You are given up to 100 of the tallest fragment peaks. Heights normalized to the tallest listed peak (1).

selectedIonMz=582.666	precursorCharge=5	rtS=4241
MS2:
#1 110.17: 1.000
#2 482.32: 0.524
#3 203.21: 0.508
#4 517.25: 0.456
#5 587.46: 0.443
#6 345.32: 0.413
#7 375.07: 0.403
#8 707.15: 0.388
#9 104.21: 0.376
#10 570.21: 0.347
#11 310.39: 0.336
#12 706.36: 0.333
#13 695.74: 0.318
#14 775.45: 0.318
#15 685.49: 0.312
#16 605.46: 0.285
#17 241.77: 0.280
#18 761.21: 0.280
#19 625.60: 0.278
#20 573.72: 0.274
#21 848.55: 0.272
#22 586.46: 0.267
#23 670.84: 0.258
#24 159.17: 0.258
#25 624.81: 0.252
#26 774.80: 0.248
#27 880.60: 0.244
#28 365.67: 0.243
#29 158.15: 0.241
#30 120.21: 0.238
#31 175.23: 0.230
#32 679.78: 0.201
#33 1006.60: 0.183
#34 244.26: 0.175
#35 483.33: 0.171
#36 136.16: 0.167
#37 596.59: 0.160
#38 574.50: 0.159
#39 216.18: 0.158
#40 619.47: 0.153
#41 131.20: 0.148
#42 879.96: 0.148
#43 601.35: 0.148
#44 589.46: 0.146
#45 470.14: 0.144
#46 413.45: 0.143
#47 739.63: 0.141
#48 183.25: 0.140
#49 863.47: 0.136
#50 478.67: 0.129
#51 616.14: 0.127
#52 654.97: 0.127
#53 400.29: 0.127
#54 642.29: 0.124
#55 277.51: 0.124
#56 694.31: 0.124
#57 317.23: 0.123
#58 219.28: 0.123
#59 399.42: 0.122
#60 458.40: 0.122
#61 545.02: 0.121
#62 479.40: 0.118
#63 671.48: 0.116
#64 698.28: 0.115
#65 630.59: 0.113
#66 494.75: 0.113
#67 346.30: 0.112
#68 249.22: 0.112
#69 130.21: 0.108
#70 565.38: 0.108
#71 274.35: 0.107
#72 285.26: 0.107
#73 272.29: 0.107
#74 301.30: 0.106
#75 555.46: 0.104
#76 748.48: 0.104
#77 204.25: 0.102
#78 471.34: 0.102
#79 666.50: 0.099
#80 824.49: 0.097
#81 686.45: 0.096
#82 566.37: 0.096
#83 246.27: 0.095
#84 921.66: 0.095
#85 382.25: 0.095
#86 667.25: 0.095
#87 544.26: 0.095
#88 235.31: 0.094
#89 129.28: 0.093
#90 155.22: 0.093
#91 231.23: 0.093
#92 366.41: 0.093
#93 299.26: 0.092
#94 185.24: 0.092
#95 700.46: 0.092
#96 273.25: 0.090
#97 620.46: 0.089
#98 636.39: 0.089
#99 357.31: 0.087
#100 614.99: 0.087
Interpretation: MVDFHGWMM[Oxidation]PLHYGSQLDEHHAVR, probability 45%; else MVDFHGWM[Oxidation]MPLHYGSQIDEHHAVR, probability 25%; else MVDFHGWMM[Oxidation]PLHYGSQIDEHHAVR, probability 25%
Observed mass: 2908.294 Da
What each peak is under the best match: 175.23 [y1] | 274.35 [y2] | 345.32 [y3] | 482.32 [y4] | 619.47 [y5] | 310.39 [y5++] | 748.48 [y6] | 863.47 [y7] | 706.36 [y12++] | 774.80 [y13++] | 517.25 [y13+++] | 879.96 [y15++] | 231.23 [b2] | 203.21 [a2] | 624.81 [b10++ or y11++] | 104.21 [imm(M)] | 110.17 [imm(H)] | 120.21 [imm(F)] | 136.16 [imm(Y)] | 159.17 [imm(W)] | 483.33 [y4 iso1]

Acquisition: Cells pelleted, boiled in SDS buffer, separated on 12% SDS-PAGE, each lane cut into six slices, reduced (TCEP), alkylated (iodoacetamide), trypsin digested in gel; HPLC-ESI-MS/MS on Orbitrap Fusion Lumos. Recorded for this sample: organism: Salmonella enterica serovar Typhimurium; material: cells; medium: M9CA medium with glucose. The peptides result from digestion with trypsin. Run on Orbitrap Fusion Lumos. Fragment tolerance: 0.5 m/z.